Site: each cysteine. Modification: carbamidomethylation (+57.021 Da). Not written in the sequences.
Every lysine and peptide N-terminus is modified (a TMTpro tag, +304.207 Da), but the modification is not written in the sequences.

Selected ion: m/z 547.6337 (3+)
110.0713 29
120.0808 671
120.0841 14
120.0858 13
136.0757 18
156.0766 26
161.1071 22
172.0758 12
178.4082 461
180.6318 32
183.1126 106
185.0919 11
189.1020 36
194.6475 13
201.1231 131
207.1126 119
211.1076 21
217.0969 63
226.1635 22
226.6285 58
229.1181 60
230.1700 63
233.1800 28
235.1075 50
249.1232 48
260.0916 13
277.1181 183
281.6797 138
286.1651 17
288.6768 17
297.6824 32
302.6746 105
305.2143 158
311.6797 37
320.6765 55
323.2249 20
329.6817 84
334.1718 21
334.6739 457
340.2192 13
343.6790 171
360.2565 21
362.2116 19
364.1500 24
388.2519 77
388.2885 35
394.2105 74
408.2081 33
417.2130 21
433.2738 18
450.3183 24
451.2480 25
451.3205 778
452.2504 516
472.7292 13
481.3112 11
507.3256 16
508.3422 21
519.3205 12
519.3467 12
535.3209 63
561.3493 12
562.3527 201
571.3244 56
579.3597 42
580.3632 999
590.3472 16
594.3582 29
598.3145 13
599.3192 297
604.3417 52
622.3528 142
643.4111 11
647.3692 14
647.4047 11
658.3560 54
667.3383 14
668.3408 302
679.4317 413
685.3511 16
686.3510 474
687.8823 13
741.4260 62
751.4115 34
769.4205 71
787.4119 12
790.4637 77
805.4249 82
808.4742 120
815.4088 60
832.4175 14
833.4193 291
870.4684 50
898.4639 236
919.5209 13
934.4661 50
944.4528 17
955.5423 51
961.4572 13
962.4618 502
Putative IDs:
1. M[+15.9949]FSFEVEK | 0.99
Mods: oxidation on M1
Formula: C63[13C]14H119N11[15N]4O21S
Matched intensity: 73%
Backbone bonds with an ion: 7 of 7
Protein match: Threonine--tRNA ligase 1, cytoplasmic (TARS1, P26639)
Residues: 396-403
Order taken from the database: none
Annotation: 451.3205 [y(1)], 226.1635 [y(1) 2+], 580.3632 [y(2)], 679.4317 [y(3)], 340.2192 [y(3) 2+], 808.4742 [y(4)], 955.5423 [y(5)], 452.2504 [b(1)], 599.3192 [b(2)], 686.3510 [b(3)], 833.4193 [b(4)], 962.4618 [b(5)], 562.3527 [y(2)-H2O], 281.6797 [y(2)-H2O 2+], 790.4637 [y(4)-H2O], 535.3209 [b(2)-CH4SO], 622.3528 [b(3)-CH4SO], 668.3408 [b(3)-H2O], 769.4205 [b(4)-CH4SO], 815.4088 [b(4)-H2O], 898.4639 [b(5)-CH4SO], 944.4528 [b(5)-H2O], 571.3244 [a(2)], 658.3560 [a(3)], 805.4249 [a(4)], 934.4661 [a(5)], 201.1231 [int EV-CO], 207.1126 [int FS-CO], 211.1076 [int EV-H2O], 217.0969 [int FS-H2O], 229.1181 [int EV], 235.1075 [int FS], 249.1232 [int FE-CO], 277.1181 [int FE], 364.1500 [int SFE], 120.0808 [imm(F)], 305.2143 [cleaved tag]

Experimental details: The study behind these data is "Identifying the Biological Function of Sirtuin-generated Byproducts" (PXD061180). Material from Homo sapiens was analysed. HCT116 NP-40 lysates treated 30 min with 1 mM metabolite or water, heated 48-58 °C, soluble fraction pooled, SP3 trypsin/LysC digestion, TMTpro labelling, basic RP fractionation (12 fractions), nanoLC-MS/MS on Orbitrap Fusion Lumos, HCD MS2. Recorded for this sample: strain: HCT116; material: cell lysate; extract: soluble fraction after 48-58 °C heat gradient; multiplexed treatments: water control, O-acetyl-ADP-ribose, ADP-ribose, nicotinamide, NAD, AMP (1 mM each). The digest was prepared with trypsin. Mass spectrometer: Orbitrap Fusion Lumos. Fragmentation method: HCD.